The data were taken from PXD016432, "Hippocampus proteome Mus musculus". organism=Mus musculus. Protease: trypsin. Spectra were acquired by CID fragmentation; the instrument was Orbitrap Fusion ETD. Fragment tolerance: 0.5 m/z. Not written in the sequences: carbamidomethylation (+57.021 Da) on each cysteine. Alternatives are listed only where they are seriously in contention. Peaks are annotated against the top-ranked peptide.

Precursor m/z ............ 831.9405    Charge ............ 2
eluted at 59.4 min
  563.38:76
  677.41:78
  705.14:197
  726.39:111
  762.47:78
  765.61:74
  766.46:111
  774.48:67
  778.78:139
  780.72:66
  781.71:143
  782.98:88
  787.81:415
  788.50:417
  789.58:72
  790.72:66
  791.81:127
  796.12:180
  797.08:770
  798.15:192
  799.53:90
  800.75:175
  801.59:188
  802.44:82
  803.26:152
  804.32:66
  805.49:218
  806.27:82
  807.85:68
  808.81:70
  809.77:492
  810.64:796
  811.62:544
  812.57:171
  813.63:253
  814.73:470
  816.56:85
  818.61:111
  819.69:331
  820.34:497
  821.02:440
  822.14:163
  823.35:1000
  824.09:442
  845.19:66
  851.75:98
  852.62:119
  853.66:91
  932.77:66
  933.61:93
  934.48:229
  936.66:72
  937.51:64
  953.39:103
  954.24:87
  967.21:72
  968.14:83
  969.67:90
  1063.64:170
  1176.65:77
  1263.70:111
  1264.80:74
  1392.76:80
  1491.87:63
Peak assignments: y4 563.38, y6 805.49, y7 934.48, y8 1063.64, y9 1176.65, y10 1263.70, y11 1392.76, y12 1491.87, prec-H2O²⁺ 823.35, y10 iso1 1264.80
Proposed peptides: {"[Carbamyl]-KVESLEEEIQFLR": "very likely, 85%"}
Molecular formula: C73H119N19O25
Calculated mass: 1661.8625 Da
Precursor error: +2.4 ppm
Share of listed intensity explained: 17%
Backbone bonds with an ion: 8 of 12
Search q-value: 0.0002
Protein: Glial fibrillary acidic protein (Gfap, P03995)
Observed mass: 1661.866 Da